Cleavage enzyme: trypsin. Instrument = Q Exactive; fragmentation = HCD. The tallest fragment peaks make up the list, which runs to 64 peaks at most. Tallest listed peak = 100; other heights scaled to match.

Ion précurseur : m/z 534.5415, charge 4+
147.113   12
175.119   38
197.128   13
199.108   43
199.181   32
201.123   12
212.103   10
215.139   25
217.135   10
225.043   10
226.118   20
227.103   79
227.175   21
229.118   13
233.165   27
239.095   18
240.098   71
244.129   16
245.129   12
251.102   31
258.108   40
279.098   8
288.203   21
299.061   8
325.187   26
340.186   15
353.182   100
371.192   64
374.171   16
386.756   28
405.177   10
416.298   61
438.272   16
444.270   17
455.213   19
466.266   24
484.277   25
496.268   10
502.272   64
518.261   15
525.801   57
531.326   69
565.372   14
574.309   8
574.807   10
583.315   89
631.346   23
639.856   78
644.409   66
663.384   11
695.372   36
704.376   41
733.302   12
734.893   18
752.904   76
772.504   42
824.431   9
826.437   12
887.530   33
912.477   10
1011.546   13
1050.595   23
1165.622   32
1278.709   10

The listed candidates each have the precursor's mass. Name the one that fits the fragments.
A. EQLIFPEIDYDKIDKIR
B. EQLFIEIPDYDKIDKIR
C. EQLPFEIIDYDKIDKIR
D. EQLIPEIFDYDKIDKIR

Selected: A, EQLIFPEIDYDKIDKIR. Matching b and y ions: 23 for A, 19 for B, 17 for C and 17 for D.

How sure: confident, 99%
Annotated peaks:
mz,ion
175.119,y1
199.108,internal-PE-28
199.181,internal-LI-28
201.123,internal-ID-28
217.135,internal-FP-28
227.103,internal-PE
227.175,internal-LI
229.118,internal-ID
240.098,b2-18
244.129,internal-DK
245.129,internal-FP
251.102,internal-DY-28
258.108,b2
279.098,internal-DY
288.203,y2
340.186,internal-PEI
353.182,b3-18
371.192,b3
374.171,internal-FPE
386.756,y6^2+
416.298,y3
444.270,y7^2+
455.213,internal-PEID
466.266,b4-18
484.277,b4
502.272,y12^3+
525.801,y8^2+
531.326,y4
574.309,y9-18^2+
574.807,y9-17^2+
583.315,y9^2+
631.346,b5
639.856,y10^2+
644.409,y5
695.372,y11-18^2+
704.376,y11^2+
733.302,internal-PEIDYD
752.904,y12^2+
772.504,y6
826.437,y13^2+
887.530,y7
1050.595,y8
1165.622,y9
1278.709,y10